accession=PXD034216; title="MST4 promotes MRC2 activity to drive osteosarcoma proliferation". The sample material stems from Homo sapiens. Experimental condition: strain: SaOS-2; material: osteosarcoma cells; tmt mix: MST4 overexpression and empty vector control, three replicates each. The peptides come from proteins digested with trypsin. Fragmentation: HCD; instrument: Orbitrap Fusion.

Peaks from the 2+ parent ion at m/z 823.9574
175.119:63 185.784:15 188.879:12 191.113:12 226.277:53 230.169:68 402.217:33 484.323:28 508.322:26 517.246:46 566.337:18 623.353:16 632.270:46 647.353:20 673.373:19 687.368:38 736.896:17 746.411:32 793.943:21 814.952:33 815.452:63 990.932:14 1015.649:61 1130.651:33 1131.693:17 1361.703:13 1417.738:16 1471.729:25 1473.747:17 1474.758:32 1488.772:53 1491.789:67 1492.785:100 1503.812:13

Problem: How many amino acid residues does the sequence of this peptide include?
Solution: A total of 11 residues.

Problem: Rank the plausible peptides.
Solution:
* [TMT6plex]-GDDDSSK[TMT6plex]PIVR (almost certain, 98%)

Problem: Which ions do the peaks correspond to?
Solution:
y1	175.119
intact tag	230.169
b2	402.217
y4	484.323
y7++	508.322
b3	517.246
y9++	623.353
b4	632.270
internal DSSK[TMT6plex]	647.353
b9++	687.368
b10++	736.896
precursor-H2O++	814.952
precursor-NH3++	815.452
y7	1015.649